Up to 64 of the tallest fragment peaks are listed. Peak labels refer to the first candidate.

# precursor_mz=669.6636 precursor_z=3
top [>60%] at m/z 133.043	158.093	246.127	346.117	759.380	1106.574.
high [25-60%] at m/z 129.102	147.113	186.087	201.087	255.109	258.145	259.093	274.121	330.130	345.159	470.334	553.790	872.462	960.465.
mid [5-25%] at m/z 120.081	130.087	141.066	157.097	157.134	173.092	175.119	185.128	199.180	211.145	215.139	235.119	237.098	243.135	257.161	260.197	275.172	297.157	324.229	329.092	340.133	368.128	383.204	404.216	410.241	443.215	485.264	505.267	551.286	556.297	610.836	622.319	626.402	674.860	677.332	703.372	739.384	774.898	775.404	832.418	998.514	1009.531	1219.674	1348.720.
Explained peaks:
| m/z | ion |
|---|---|
| 1106.57 | y(9) |
| 158.09 | a(2) |
| 346.12 | b(3) |
| 246.13 | int C(cam)L-28 |
| 133.04 | imm. C(cam) |
| 759.38 | y(6) |
| 330.13 | int AEE |
| 186.09 | b(2) |
| 553.79 | y(9)^2 |
| 147.11 | y(1) |
| 201.09 | int AE |
| 872.46 | y(7) |
| 258.15 | y(2)-17 |
| 274.12 | int C(cam)L |
| 129.10 | y(1)-18 |
| 345.16 | int AC(cam)L |
| 259.09 | int EE |
| 622.32 | y(5) |
| 556.30 | int PHIHA |
| 775.40 | y(13)^2 M+1 |
| 275.17 | y(2) |
| 235.12 | int PH |
| 329.09 | b(3)-17 |
| 774.90 | y(13)^2 |
| 551.29 | y(4) |
| 505.27 | y(8)^2 |
| 703.37 | int PHIHAF |
| 1009.53 | y(8) |
| 257.16 | y(2)-18 |
| 1348.72 | y(11) |
| 443.22 | int LAEE |
| 173.09 | int AE-28 |
| 120.08 | imm. F |
| 130.09 | y(1)-17 |
| 185.13 | int LA |
| 243.14 | int EL |
| 215.14 | int EL-28 |
| 157.13 | int LA-28 |
| 404.22 | y(3) |
| 1219.67 | y(10) |
| 739.38 | y(12)^2 |
| 674.86 | y(11)^2 |
| 211.15 | int LP |
| 485.26 | int PHIH |
Best candidate: NAC(cam)LAEELPHIHAFEQK (almost certain)
Mods: carbamidomethylation on C3; Precursor error: +0.5 ppm; Explained intensity: 80%; Bond coverage: 15 of 16; Source protein: BolA-like protein 2 (BOLA2, Q9H3K6); Measured neutral mass: 2005.969 Da

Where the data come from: The sample derives from Homo sapiens. The data were collected using HCD fragmentation.